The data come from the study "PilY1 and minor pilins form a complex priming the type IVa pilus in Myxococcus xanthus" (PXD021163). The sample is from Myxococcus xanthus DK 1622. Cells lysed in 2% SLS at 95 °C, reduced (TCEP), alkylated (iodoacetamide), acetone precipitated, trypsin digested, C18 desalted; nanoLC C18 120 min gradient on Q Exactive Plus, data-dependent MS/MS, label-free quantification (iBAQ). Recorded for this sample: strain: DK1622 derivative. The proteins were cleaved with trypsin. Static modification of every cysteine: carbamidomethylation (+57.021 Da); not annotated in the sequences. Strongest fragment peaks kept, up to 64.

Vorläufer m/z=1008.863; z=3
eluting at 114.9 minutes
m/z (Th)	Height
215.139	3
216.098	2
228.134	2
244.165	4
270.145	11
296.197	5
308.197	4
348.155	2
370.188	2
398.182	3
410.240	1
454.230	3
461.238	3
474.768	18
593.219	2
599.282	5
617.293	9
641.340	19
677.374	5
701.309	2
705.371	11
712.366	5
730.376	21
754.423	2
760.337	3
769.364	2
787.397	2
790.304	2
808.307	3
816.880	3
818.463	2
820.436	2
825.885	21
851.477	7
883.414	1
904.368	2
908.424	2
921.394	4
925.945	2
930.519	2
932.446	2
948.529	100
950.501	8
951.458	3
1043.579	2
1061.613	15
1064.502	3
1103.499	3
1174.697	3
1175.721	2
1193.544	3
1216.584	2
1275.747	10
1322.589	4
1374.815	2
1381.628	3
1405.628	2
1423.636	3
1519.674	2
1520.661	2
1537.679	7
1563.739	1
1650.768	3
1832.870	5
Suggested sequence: PATPSYIGYNEETNLVTIIPPLPGGWPK
How sure: confident, 99%
Other possibilities: none in contention
Formula: C142H214N32O41; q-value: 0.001; Species: Myxococcus xanthus; Order not fixed by the main ion series: P1-T3, P4-S5, Y9-N10, P23-W26, P27-K28
Interpreted peaks: 244.165: y2 +PK | 641.340: y6 | 754.423: y7 +L | 851.477: y8 +P | 948.529: y9 +P | 474.768: y9^2 | 1061.613: y10 +I | 1174.697: y11 +I | 1275.747: y12 +T | 1374.815: y13 +V | 270.145: b3 +PAT | 454.230: b5 +PS | 617.293: b6 +Y | 730.376: b7 +I | 787.397: b8 +G | 1064.502: b10 +YN | 1193.544: b11 +E | 1322.589: b12 +E | 1423.636: b13 +T | 1537.679: b14 +N | 1650.768: b15 +L | 599.282: b6-18 | 712.366: b7-18 | 932.446: b9-18 | 1405.628: b13-18 | 1519.674: b14-18 | 1520.661: b14-17 | 1832.870: b17-18 | 215.139: int(TI) | 216.098: int(TN) | 228.134: int(NL) | 308.197: int(IPP) | 348.155: int(PSY) | 398.182: int(PGGW) | 461.238: int(PSYI)